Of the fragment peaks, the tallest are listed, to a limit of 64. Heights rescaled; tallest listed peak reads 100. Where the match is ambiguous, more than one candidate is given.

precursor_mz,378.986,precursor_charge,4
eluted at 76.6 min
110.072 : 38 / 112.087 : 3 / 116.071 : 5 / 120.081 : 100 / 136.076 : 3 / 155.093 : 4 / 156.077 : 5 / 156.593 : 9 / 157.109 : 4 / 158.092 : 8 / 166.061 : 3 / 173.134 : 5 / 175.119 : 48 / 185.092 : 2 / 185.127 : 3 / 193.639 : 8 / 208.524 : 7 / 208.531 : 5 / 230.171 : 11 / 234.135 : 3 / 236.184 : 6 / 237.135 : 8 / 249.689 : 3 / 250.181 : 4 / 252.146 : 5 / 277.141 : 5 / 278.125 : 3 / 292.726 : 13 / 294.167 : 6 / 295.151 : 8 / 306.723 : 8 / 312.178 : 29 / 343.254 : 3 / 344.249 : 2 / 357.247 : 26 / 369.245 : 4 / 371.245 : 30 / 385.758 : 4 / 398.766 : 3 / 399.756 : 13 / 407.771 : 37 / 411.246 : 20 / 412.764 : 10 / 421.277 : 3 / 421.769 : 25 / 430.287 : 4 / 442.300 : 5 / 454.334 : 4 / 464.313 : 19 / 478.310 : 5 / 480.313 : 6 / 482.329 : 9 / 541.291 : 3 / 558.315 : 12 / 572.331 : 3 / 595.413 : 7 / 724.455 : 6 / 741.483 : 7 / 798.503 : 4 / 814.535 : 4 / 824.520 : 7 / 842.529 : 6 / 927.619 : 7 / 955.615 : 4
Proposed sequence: [+229.1629]-RLLETLFVHR [near certain]
Chemical formula: C67[13C]4H118N19[15N]O16; Intensity explained: 67%; Protein: Very-long-chain enoyl-CoA reductase (TECR, Q9NZ01); Location: 141-150; Protein's organism: Homo sapiens; Precursor neutral mass: 1511.915 Da
Annotated peaks: y1 (175.12) | y2 (312.18) | y2^2 (156.59) | y3 (411.25) | y4 (558.32) | b1^2 (193.64) | b2^2 (250.18) | b3^2 (306.72) | b4 (741.48) | b4^2 (371.25) | b5 (842.53) | b5^2 (421.77) | b6 (955.62) | b6^2 (478.31) | y1-18 (157.11) | y1-17 (158.09) | y2-18 (294.17) | y2-17 (295.15) | y4-17 (541.29) | b2-17 (482.33) | b3-17 (595.41) | b4-17 (724.46) | b5-18 (824.52) | b5-18^2 (412.76) | a5 (814.54) | a6 (927.62) | int VH (237.14) | immonium H (110.07) | immonium R-17 (112.09) | immonium F (120.08) | cleaved tag (230.17)

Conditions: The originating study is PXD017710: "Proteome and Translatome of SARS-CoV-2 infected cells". Organism: Homo sapiens. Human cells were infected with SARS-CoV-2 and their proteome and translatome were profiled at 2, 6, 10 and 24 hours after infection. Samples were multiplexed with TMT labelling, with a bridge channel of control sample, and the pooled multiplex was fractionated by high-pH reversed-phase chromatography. Experimental condition: run type: fraction series; material: cells; fraction: 8. Digested with trypsin. Peptides were fragmented with HCD and the spectra were recorded on Q Exactive HF.